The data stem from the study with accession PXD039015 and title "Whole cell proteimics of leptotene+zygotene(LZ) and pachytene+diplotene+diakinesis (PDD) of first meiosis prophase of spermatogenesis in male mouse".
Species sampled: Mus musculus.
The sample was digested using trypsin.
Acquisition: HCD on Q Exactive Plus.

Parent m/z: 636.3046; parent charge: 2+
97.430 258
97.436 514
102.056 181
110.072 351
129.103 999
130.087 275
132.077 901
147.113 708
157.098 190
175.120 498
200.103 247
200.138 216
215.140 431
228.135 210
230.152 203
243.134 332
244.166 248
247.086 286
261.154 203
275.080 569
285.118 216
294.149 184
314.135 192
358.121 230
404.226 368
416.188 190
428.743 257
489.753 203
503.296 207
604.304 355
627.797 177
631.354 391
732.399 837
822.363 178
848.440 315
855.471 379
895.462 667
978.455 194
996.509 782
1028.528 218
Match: SPEEHLEGVM(+15.99)K
How sure: very likely, 90%
Formula: C53H86N14O20S; Monoisotopic mass: 1270.5864 Da; Precursor error: +6.5 ppm; Share of listed intensity explained: 28%; Backbone bonds with an ion: 4 of 10; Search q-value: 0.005; From protein: Tyrosine-protein kinase BAZ1B (Baz1b, Q9Z277); Location: 361-371; Taxon: Mus musculus; Observed mass: 1270.595 Da; Order taken from the database: S1-E3, E4-E7, G8-V9
Assignments: 129.10: y_1-H2O, 147.11: y_1, 604.30: precursor-CH4SO 2+, 110.07: H immonium, 130.09: y_1-NH3, 230.15: y_2-CH4SO, 978.46: b_9, 314.14: b_3, 157.10: a_2, 294.15: y_2, 102.06: E immonium, 822.36: b_7